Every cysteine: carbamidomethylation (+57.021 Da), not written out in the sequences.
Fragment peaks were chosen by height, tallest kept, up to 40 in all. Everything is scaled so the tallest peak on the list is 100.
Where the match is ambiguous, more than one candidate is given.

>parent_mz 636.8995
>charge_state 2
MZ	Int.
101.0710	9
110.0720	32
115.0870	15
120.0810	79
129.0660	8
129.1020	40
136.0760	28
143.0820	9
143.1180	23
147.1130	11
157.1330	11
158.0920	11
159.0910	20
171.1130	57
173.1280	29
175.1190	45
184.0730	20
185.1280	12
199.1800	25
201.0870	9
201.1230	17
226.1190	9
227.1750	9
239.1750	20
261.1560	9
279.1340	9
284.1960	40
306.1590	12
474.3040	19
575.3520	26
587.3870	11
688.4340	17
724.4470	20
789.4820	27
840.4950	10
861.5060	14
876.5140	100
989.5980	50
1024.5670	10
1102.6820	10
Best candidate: VAIISTITSVLR - 99%
Molecular formula: C57H105N15O17
Monoisotopic mass: 1271.7813 Da
Precursor error: +2.5 ppm
Matched intensity: 57%
Bonds covered: 8 of 11
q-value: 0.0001
Organism: Neurospora crassa
Precursor neutral mass: 1271.784 Da
Peak annotations:
- 175.1190: y1
- 474.3040: y4
- 575.3520: y5
- 688.4340: y6
- 789.4820: y7
- 876.5140: y8
- 989.5980: y9
- 1102.6820: y10
- 171.1130: b2
- 284.1960: b3
- 158.0920: y1-NH3
- 143.1180: a2
- 157.1330: internal AI-CO
- 173.1280: internal IS-CO
- 185.1280: internal AI
- 199.1800: internal II-CO
- 201.1230: internal IS
- 227.1750: internal II

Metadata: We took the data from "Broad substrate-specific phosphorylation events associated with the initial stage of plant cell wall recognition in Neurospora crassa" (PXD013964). The biological source of the sample is Neurospora crassa. Conditions of this sample: strain: FGSC 2489; genotype: wild type; medium: Vogel's salts, pre-grown on 2% sucrose; treatment: glucomannodextrins; dose: 2 mM; time: 2 minute. The sample was digested using trypsin. Measured on Q Exactive.